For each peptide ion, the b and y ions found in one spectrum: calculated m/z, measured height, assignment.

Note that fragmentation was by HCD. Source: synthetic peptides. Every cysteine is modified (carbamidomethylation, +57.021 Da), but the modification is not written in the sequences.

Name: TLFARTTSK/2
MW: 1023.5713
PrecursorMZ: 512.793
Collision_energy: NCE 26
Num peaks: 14
147.113 14 y1
215.139 33 b2
234.145 5 y2
362.207 3 b3
405.727 35 y7++
436.240 3 y4
462.269 11 y8++
589.346 2 b5
592.341 3 y5
663.378 21 y6
690.393 2 b6
791.441 7 b7
810.447 100 y7
878.473 13 b8

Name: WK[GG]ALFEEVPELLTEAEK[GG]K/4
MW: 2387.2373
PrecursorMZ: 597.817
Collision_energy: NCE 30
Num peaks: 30
147.113 4 y1
295.169 1 y4++
380.711 2 b5++
389.251 10 y2
410.214 3 y6++
424.566 6 y10+++
429.224 3 b2
445.232 5 b6++
500.262 4 b3
509.753 9 b7++
518.293 8 y3
523.298 1 y8++
559.287 3 b8++
589.330 19 y4
613.346 11 b4
636.346 100 y10++
672.335 2 b10++
685.880 8 y11++
718.373 14 y5
750.401 1 y12++
760.414 14 b5
819.421 31 y6
889.457 13 b6
932.505 13 y7
1000.504 3 b16++
1018.499 31 b7
1045.589 13 y8
1117.568 10 b8
1174.631 4 y9
1271.684 3 y10

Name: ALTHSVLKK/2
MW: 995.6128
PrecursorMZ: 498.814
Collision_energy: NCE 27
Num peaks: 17
147.113 86 y1
185.128 28 b2
275.208 18 y2
286.176 8 b3
356.229 26 y6++
388.292 5 y3
406.753 100 y7++
423.235 9 b4
463.295 18 y8++
487.360 6 y4
510.267 13 b5
574.392 25 y5
609.336 22 b6
711.451 40 y6
722.420 36 b7
812.499 55 y7
850.515 12 b8

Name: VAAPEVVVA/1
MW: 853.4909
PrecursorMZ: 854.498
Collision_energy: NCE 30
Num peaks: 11
171.113 8 b2
189.123 4 y2
242.150 13 b3
339.203 4 b4
387.260 4 y4
468.245 50 b5
567.314 100 b6
613.356 23 y6
666.382 54 b7
684.393 3 y7
765.451 5 b8